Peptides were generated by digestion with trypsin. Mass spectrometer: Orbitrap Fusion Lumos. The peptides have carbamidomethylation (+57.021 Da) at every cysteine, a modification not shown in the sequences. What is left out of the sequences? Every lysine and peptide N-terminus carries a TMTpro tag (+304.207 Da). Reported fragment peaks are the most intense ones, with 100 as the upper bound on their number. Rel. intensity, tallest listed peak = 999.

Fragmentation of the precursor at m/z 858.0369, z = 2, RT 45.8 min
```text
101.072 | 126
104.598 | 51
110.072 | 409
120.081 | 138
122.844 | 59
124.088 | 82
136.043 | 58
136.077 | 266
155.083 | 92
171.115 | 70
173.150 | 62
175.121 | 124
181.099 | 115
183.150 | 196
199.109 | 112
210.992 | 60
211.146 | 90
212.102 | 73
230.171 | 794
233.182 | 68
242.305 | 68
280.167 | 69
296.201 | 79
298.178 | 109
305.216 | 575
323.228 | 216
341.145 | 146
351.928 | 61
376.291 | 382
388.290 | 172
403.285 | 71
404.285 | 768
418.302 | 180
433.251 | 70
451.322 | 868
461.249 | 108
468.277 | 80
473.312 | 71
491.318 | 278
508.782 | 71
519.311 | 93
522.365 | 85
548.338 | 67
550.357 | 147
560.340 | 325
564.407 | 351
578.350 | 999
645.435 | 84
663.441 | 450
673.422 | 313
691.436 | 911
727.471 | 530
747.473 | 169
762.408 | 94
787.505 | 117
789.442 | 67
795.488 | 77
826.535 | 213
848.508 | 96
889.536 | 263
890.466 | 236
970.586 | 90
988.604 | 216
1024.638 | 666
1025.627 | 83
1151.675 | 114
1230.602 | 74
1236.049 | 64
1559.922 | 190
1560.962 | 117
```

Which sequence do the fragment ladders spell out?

Precursor (2+) at m/z 858.0369: neutral mass 1714.059 Da.

Reading from the C-terminal end, the y series starts at water plus a proton (19.018):
y1 451.322: +432.304 = K(+304.21)
y2 564.407: +113.085 = L/I
y3 727.471: +163.064 = Y
y4 826.535: +99.064 = V
y6 1024.638: +198.103 = possibly P + T
Final y -> MH+: 690.43 = an open gap

Stepping through the b ions from the N-terminus, beginning from a proton (1.007):
b1 404.285: +403.278 = V with the terminal +304.21
b2 491.318: +87.033 = S
b3 578.350: +87.032 = S
b4 691.436: +113.086 = L/I
b6 889.536: +198.100 = possibly P + T
b7 988.604: +99.068 = V
b8 1151.675: +163.071 = Y
Beyond the last b ion, up to the whole peptide (MH+, less water): 545.38 = possibly K(+304.21) + L/I

That gives VSSL<gap 198.100>VYLK; these steps do not settle the rest. Mass does not tell L from I, so L stands for either.

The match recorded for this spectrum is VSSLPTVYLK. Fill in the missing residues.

198.100 Da is PT, whose residues add up to 198.100.
Calculated mass 1714.053 Da; observed 1714.059 Da.

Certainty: 99%
Fragment assignments:
immonium Y 136.077
int. PT-CO 171.115
int. PT-H2O 181.099
int. LP-CO 183.150
int. PT 199.109
int. LP 211.146
int. SLP-H2O 280.167
int. SLP 298.178
whole tag 305.216
a1 376.291
b1 404.285
y1 451.322
b2-H2O 473.312
b2 491.318
a3 550.357
b3-H2O 560.340
y2 564.407
b3 578.350
a4 663.441
b4-H2O 673.422
b4 691.436
y3 727.471
y4 826.535
b6 889.536
b7-H2O 970.586
b7 988.604
y6 1024.638
b8 1151.675